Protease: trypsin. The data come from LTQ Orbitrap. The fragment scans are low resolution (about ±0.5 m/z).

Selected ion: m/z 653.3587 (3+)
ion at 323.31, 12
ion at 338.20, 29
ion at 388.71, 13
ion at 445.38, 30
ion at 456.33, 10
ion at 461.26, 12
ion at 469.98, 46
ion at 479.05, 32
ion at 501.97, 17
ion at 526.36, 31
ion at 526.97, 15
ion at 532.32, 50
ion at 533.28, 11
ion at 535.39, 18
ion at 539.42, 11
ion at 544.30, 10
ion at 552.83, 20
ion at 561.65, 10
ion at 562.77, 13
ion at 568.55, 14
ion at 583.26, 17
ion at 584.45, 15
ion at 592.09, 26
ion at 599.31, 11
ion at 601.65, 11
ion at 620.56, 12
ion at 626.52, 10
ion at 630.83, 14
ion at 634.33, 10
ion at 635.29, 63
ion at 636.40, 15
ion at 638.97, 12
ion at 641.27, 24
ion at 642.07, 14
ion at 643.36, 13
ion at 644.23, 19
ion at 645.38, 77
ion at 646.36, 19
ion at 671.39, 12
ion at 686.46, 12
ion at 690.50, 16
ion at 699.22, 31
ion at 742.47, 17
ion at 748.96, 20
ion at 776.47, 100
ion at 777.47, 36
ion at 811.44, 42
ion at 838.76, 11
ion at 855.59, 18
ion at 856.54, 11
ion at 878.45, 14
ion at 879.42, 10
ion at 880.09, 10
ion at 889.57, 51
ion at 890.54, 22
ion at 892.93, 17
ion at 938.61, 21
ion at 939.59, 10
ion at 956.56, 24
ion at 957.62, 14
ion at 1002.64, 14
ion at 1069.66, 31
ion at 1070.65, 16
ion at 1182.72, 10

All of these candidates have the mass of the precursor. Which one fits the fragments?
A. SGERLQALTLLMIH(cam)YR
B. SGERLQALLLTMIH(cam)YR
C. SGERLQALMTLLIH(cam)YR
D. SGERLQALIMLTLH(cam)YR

The answer is SGERLQALTLLMIH(cam)YR, option A. b and y ions that find a matching peak: 22 for A, 14 for B, 11 for C and 10 for D.

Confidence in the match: 90%
Assigned peaks: 338.20 (y2 +YR), 532.32 (y3 +H(cam)), 645.38 (y4 +I), 323.31 (y4^2+), 776.47 (y5 +M), 388.71 (y5^2+), 889.57 (y6 +L), 445.38 (y6^2+), 1002.64 (y7 +L), 501.97 (y7^2+), 671.39 (b6), 742.47 (b7 +A), 855.59 (b8 +L), 956.56 (b9 +T), 479.05 (b9^2+), 1069.66 (b10 +L), 535.39 (b10^2+), 1182.72 (b11 +L), 592.09 (b11^2+), 811.44 (b14^2+ +MIH(cam)), 469.98 (b9-H2O^2+), 526.36 (b5-NH3 or b10-H2O^2+), 533.28 (y3 iso1), 646.36 (y4 iso1), 777.47 (y5 iso1), 856.54 (b8 iso1), 890.54 (y6 iso1), 957.62 (b9 iso1), 1070.65 (b10 iso1)